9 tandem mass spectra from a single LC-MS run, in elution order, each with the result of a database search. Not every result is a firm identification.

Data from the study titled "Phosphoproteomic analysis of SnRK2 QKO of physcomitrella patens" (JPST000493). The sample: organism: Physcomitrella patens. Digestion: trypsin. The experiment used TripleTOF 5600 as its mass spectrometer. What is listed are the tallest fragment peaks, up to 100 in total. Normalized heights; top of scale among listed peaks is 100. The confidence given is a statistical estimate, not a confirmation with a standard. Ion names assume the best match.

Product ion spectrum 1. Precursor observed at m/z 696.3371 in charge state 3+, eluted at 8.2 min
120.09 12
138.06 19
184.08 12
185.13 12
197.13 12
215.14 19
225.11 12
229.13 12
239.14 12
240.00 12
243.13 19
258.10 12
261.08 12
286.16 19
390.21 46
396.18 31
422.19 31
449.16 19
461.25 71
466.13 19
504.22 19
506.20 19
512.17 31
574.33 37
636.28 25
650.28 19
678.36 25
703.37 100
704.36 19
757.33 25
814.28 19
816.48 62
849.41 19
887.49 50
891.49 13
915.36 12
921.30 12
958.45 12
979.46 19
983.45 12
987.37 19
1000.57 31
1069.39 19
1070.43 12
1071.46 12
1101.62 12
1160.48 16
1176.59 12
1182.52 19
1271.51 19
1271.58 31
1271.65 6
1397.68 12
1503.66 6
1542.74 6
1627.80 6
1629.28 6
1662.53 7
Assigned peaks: {"y2-17": 286.16, "y3": 390.21, "y4": 461.25, "b5": 512.17, "y5": 574.33, "y6": 703.37, "b8": 814.28, "y8": 887.49, "b9": 915.36, "y9": 1000.57, "y10": 1101.62, "b12-18": 1182.52, "b13": 1271.58}
Peptide call: S[+79.9663]SSGLSSQTATLALEIASQR
Probability correct: 40%
Lower-ranked matches: SS[+79.9663]SGLSSQTATLALEIASQR (prob. 20%); SSS[+79.9663]GLSSQTATLALEIASQR (prob. 20%); SSSGLS[+79.9663]SQTATLALEIASQR (prob. 10%)
Positional isomers that this scan does not fully resolve.

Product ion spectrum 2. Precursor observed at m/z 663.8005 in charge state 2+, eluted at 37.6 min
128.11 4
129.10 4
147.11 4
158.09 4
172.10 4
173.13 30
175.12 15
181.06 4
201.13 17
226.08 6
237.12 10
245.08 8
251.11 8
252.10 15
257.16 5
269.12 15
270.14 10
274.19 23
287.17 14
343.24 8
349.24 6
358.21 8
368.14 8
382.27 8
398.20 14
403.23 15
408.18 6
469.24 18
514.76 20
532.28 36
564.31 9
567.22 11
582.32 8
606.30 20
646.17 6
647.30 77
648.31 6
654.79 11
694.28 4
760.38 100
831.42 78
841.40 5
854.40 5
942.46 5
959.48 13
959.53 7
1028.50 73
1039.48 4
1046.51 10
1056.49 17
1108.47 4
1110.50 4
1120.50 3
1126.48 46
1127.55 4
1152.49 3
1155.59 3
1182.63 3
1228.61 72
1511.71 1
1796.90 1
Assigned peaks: {"y1-17": 158.09, "a2": 173.13, "y1": 175.12, "b2": 201.13, "int. DE": 245.08, "y2-17": 257.16, "b3-98": 270.14, "y2": 274.19, "b4-98": 398.20, "y3": 403.23, "b5-98": 469.24, "y9-98(2+)": 514.76, "y4": 532.28, "b5": 567.22, "b6-98": 582.32, "y5": 647.30, "precursor-18(2+)": 654.79, "y6": 760.38, "y7": 831.42, "y8-17": 942.46, "y8": 959.48, "y9-98": 1028.50, "y9-18": 1108.47, "y9": 1126.48, "y10-98": 1127.55, "b10": 1152.49}
Peptide call: TVS[+79.9663]QALDEEVR
Probability correct: 99%
Modified residues: phosphorylation on S3 | Error: +0.0 ppm

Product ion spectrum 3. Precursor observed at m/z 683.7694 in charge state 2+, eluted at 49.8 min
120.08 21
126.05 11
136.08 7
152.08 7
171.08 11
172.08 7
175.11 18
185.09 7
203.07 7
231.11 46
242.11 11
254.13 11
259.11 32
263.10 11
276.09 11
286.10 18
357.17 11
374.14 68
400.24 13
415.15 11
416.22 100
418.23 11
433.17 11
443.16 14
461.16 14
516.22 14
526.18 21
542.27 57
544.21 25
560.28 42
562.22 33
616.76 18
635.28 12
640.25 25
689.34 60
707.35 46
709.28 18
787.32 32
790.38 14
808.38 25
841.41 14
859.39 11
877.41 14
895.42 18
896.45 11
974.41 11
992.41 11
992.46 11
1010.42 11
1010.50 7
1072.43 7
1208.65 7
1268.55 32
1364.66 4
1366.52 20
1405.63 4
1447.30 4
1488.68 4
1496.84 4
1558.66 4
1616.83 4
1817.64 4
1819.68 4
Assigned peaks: {"imm F": 120.08, "int. GSP": 242.11, "b2-98": 259.11, "int. FD": 263.10, "b3-98": 374.14, "y4": 416.22, "b4-98": 461.16, "y6-18": 542.27, "y6": 560.28, "b5-98": 562.22, "y7-18": 689.34, "y7": 707.35, "b6-98": 709.28, "y8-18": 790.38, "y8": 808.38, "y9-18": 877.41, "y9": 895.42, "y10-18": 992.46, "precursor": 1366.52}
Peptide call: [+42.0106]-S[+79.9663]FDSTFGSPGSR
Probability correct: 85%
Lower-ranked matches: [+42.0106]-SFDSTFGS[+79.9663]PGSR (prob. 10%)
Positional isomers that this scan does not fully resolve.
Modified residues: acetylation on the N-terminus and phosphorylation on S1 | Error: +0.3 ppm

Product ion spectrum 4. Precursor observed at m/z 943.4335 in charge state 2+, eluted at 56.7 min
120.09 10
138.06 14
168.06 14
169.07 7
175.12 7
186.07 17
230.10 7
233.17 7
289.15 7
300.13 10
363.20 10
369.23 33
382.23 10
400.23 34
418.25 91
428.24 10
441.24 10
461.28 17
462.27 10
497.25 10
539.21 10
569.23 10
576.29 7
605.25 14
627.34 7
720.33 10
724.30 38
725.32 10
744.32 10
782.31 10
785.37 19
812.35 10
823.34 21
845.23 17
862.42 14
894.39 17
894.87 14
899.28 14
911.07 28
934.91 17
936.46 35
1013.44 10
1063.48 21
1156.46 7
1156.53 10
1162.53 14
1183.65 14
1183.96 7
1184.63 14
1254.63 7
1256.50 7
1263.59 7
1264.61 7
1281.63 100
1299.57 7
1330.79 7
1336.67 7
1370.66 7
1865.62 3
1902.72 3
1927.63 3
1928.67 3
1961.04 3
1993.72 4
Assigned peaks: {"y1": 175.12, "y3": 369.23, "b6": 605.25, "y6": 724.30, "precursor-17(2+)": 934.91, "y8": 936.46, "b10": 1063.48, "y11-98": 1183.65, "b12": 1263.59, "y11-17": 1264.61, "y11": 1281.63}
Peptide call: STEESAPTFLVTSS[+79.9663]PPR
Probability correct: 65%
Lower-ranked matches: STEESAPTFLVT[+79.9663]SSPPR (prob. 15%); STEESAPTFLVTS[+79.9663]SPPR (prob. 5%)
Positional isomers that this scan does not fully resolve.

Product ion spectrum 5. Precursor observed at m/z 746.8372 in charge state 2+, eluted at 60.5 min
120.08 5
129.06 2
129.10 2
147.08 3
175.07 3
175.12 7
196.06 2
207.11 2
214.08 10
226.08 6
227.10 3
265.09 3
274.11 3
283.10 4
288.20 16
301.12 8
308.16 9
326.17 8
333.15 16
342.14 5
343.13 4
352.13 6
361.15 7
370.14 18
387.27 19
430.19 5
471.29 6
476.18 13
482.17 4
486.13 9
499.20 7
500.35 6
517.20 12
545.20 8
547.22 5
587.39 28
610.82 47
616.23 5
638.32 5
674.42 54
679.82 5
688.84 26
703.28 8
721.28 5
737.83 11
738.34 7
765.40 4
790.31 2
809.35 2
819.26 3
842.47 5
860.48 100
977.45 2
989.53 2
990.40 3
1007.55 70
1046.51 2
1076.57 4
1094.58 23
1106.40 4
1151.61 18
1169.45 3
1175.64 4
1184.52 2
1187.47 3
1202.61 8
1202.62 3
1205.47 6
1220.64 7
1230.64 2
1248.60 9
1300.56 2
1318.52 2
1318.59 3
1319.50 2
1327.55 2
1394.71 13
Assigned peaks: {"imm F": 120.08, "a2": 147.08, "b2": 175.07, "y1": 175.12, "y2": 288.20, "b4-98": 301.12, "y3": 387.27, "b5": 486.13, "y4": 500.35, "y5": 587.39, "y12-98(2+)": 610.82, "y6": 674.42, "b8-98": 721.28, "precursor-18(2+)": 737.83, "b8": 819.26, "y8-18": 842.47, "y8": 860.48, "y9-18": 989.53, "y9": 1007.55, "y10-18": 1076.57, "y10": 1094.58, "b11": 1106.40, "y11": 1151.61, "b12-18": 1187.47, "b12": 1205.47, "y12-98": 1220.64, "b13-18": 1300.56, "y12": 1318.59}
Peptide call: SSS[+79.9663]GSFDASSIVLR
Probability correct: 98%
Modified residues: phosphorylation on S3 | Error: -0.5 ppm

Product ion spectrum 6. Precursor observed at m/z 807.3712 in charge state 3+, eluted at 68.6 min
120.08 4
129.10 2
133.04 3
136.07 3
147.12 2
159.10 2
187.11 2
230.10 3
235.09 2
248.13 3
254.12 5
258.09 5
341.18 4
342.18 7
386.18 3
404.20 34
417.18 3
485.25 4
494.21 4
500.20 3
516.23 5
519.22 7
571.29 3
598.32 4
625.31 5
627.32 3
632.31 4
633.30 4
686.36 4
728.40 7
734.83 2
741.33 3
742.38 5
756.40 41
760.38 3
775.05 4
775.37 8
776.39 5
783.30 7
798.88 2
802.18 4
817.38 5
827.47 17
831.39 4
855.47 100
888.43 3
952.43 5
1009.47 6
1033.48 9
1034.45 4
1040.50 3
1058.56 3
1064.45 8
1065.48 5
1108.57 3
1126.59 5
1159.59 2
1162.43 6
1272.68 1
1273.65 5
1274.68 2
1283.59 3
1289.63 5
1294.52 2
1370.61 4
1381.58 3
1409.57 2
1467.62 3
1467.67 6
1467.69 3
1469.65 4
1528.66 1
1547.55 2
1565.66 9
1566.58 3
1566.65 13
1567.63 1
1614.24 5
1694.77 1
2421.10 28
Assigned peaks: {"imm F": 120.08, "y1-18": 129.10, "imm C(cam)": 133.04, "int. PC[+57.0215]": 258.09, "y3": 404.20, "b4": 485.25, "y4": 519.22, "b5": 598.32, "y5": 632.31, "b7": 756.40, "y7": 817.38, "a8": 827.47, "b8": 855.47, "y9-98": 1033.48, "b11-18": 1108.57, "b11": 1126.59, "y11-98": 1283.59, "b12": 1289.63, "y10": 1294.52, "y12-98": 1370.61, "y13-98": 1467.67, "y13": 1565.66}
Peptide call: ARQEISAVPSSYFS[+79.9663]GQLDPC[+57.0215]K
Probability correct: 99%
Modified residues: phosphorylation on S14 and carbamidomethylation on C20 | Error: +1.6 ppm

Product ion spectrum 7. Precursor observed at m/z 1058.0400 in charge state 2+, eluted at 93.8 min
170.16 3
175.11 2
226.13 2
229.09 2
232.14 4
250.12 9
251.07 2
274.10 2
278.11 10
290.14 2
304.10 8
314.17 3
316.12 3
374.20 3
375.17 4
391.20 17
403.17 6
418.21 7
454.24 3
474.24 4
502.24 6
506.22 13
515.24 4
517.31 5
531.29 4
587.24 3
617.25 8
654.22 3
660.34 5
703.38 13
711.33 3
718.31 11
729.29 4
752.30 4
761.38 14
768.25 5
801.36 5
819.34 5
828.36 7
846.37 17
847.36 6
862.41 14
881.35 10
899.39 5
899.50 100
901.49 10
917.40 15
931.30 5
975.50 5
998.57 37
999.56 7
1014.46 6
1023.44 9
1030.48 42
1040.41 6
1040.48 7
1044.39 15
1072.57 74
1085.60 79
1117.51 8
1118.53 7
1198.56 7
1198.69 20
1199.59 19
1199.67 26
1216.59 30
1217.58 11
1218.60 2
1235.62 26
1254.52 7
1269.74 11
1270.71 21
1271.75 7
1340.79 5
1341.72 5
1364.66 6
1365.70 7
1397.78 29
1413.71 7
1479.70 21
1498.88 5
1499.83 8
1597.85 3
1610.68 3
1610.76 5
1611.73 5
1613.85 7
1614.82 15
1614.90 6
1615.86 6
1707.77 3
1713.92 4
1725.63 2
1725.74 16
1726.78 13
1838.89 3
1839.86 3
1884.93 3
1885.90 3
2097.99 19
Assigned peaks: {"y2": 232.14, "int. DTG": 274.10, "b3": 304.10, "int. DVV": 314.17, "a4": 375.17, "b4": 403.17, "y5": 517.31, "b6": 617.25, "y7": 703.38, "b7": 718.31, "b9-18": 828.36, "b9": 846.37, "b10-18": 899.39, "y9": 899.50, "b10": 917.40, "y10": 998.57, "b11": 1030.48, "y11": 1085.60, "b12": 1117.51, "b13-18": 1198.56, "y12": 1198.69, "b13": 1216.59, "y15": 1397.78, "y17": 1613.85}
Peptide call: GMDVVDTGAALSVPVGEATLGR
Probability correct: 99%
Modified residues: none | Error: -1.1 ppm
Probably mixed in: NYIDMDEYPITTELQDR (2+, m/z 1058.48): b2 278.11, y2 290.14, b3 391.20, y3 418.21, b4 506.22, y4 531.29, b6 752.30, y6 761.38, y9 1072.57, y12 1479.70

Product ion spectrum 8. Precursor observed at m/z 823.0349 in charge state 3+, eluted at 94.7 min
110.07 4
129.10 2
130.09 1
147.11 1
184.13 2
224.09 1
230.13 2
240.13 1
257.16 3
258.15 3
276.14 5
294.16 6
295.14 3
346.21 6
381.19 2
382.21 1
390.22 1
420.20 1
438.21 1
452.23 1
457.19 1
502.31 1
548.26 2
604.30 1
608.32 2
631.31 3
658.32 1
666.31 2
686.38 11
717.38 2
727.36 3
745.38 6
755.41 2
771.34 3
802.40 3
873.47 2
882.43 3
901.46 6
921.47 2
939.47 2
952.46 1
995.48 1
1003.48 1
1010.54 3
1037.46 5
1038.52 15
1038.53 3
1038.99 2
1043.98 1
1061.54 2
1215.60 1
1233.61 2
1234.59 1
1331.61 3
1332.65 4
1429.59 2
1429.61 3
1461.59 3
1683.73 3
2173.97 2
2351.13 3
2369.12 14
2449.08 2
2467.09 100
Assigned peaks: {"imm H": 110.07, "a2": 129.10, "y1": 147.11, "y2-17": 258.15, "b3-18": 276.14, "b3": 294.16, "y3": 346.21, "b4": 381.19, "b5-18": 420.20, "b5": 438.21, "y5": 502.31, "b14-98(2+)": 631.31, "y14-98(2+)": 666.31, "y7": 686.38, "a8": 717.38, "b8-18": 727.36, "b8": 745.38, "y8-98": 755.41, "b9": 802.40, "a10": 873.47, "b10": 901.46, "y10-98": 939.47, "y11-98": 1010.54, "y10": 1037.46, "b11": 1038.53, "y14-98": 1331.61, "b15-98": 1332.65, "y14": 1429.59, "b18-98": 1683.73, "y22": 2173.97, "precursor": 2467.09}
Peptide call: GVHSGGHLGVHPGS[+79.9663]APSS[+79.9663]PSGVAQK
Probability correct: 90%
Lower-ranked matches: GVHSGGHLGVHPGS[+79.9663]APS[+79.9663]SPSGVAQK (prob. 10%)
Positional isomers that this scan does not fully resolve.
Modified residues: phosphorylation on S14 and phosphorylation on S18 | Error: -0.6 ppm

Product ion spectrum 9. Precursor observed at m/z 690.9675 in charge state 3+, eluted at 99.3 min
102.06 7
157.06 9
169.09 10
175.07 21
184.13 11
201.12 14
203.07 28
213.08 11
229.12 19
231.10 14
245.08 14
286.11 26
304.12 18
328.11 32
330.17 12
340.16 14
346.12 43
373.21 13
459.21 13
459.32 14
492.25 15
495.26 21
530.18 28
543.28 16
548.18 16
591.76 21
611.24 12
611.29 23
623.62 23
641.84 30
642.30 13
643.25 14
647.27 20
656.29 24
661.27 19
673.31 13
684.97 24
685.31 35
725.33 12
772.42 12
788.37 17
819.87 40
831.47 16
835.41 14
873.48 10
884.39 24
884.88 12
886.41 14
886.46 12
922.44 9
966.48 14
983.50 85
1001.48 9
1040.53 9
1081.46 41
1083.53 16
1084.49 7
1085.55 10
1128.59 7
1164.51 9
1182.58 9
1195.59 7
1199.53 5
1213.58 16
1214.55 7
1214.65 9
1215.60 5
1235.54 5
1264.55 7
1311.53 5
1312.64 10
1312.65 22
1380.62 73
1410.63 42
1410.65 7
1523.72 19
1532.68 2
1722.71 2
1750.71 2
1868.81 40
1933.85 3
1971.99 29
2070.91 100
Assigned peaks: {"imm E": 102.06, "a2": 175.07, "b2": 203.07, "int. DI": 229.12, "int. ED": 245.08, "b3-18": 286.11, "b3": 304.12, "int. DTE": 346.12, "y3": 373.21, "int. TEDI": 459.21, "y9-98(2+)": 492.25, "b5-18": 530.18, "b5": 548.18, "y10(2+)": 591.76, "y16(3+)": 623.62, "b6-18": 643.25, "y11-18(2+)": 647.27, "y11(2+)": 656.29, "b6": 661.27, "precursor-18(3+)": 684.97, "precursor-18(3+) M+1": 685.31, "y14(2+)": 819.87, "y15-98(2+)": 835.41, "y15(2+)": 884.39, "y9-98": 983.50, "y9": 1081.46, "y10-18": 1164.51, "y11-98": 1213.58, "y12-98": 1312.65, "y12": 1410.63, "y13": 1523.72, "y16": 1868.81, "precursor": 2070.91}
Peptide call: SDTEDIVETPNSSRS[+79.9663]PEK
Probability correct: 75%
Lower-ranked matches: SDTEDIVETPNSS[+79.9663]RSPEK (prob. 15%); SDTEDIVETPNS[+79.9663]SRSPEK (prob. 10%)
Positional isomers that this scan does not fully resolve.